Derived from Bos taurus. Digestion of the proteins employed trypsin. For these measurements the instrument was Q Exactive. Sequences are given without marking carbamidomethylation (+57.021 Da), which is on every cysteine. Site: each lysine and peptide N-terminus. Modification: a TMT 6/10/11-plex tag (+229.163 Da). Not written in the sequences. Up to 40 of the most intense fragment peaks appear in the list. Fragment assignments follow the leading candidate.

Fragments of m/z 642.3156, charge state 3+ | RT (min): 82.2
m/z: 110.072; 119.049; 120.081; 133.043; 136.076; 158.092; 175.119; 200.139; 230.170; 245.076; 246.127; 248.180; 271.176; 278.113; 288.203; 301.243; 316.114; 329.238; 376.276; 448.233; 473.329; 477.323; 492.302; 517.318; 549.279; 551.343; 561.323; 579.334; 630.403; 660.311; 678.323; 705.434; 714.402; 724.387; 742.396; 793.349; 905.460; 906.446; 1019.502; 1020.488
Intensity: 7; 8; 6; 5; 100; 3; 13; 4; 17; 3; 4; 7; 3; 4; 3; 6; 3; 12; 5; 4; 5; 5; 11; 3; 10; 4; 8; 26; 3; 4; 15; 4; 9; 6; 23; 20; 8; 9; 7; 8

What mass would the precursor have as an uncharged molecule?
That works out to 1923.925 Da: (m/z − 1.00728) × 3.

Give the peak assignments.
- 133.04: Imm-C(cam)
- 136.08: Imm-Y
- 158.09: y1-17
- 175.12: y1
- 230.17: whole tag
- 245.08: int DE
- 271.18: y2-17
- 278.11: int YN
- 288.20: y2
- 301.24: a1
- 329.24: b1
- 448.23: y3
- 492.30: b2
- 549.28: y4
- 551.34: a3
- 561.32: b3-18
- 579.33: b3
- 660.31: y5-18
- 678.32: y5
- 714.40: a4
- 724.39: b4-18
- 742.40: b4
- 793.35: y6
- 905.46: b5
- 1019.50: b6

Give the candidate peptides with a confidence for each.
{"VYSYYNLDETCIR": "99%"}